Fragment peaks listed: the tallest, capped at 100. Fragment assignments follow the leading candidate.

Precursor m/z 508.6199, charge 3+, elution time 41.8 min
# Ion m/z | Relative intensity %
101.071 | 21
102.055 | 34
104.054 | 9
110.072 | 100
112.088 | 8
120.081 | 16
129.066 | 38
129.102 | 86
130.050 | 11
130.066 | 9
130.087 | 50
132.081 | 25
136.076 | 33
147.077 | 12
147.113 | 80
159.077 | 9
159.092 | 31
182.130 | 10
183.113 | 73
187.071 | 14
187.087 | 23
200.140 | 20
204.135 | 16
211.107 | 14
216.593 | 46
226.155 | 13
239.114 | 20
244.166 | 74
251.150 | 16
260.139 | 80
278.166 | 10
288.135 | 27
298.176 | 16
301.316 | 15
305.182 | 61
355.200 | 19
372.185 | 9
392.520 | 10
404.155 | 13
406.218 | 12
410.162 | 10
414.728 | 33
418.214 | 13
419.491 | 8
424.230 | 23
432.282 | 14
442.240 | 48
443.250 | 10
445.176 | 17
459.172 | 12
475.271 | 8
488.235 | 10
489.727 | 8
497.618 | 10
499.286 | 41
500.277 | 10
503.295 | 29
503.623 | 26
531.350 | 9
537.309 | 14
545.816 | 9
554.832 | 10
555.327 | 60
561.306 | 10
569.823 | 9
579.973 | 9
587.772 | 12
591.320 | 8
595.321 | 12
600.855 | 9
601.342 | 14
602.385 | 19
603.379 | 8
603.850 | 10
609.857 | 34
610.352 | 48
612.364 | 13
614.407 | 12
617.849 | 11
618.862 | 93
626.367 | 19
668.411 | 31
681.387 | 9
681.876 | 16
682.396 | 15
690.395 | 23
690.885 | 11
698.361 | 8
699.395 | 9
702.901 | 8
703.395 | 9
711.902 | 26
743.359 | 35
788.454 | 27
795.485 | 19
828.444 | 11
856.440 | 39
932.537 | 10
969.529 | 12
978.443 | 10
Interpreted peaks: [(147.113, "y1 +K"), (204.135, "y2 +G"), (305.182, "y3 +T"), (442.240, "y4 +H"), (555.327, "y5 +L"), (278.166, "y5²⁺"), (668.411, "y6 +I"), (554.832, "y10²⁺"), (618.862, "y11²⁺ +Q"), (711.902, "y12²⁺ +W"), (288.135, "b2 +TW"), (743.359, "b6"), (372.185, "b6²⁺"), (856.440, "b7 +L"), (969.529, "b8 +I"), (129.102, "y1-H2O"), (130.087, "y1-NH3"), (424.230, "y4-H2O"), (537.309, "y5-H2O"), (609.857, "y11-H2O²⁺"), (610.352, "y11-NH3²⁺"), (702.901, "y12-H2O²⁺"), (703.395, "y12-NH3²⁺"), (260.139, "a2"), (828.444, "a7"), (159.077, "internal TG"), (239.114, "internal HT"), (251.150, "internal LH"), (101.071, "imm(Q)"), (110.072, "imm(H)"), (112.088, "imm(R-NH3)"), (159.092, "imm(W)")]
Rank 1: TWQRNGLILHTGK
Conf.: 99%
Chemical formula: C68H110N22O18 | Theoretical neutral mass: 1522.8368 Da | Intensity explained: 49% | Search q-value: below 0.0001 | Residues whose order the peaks leave open: R4-G6

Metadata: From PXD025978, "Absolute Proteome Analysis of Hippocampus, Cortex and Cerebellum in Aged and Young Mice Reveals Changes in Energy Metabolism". The specimen is from Mus musculus. Digested with trypsin. Mass spectrometer: Q Exactive HF. Fragmentation method: HCD.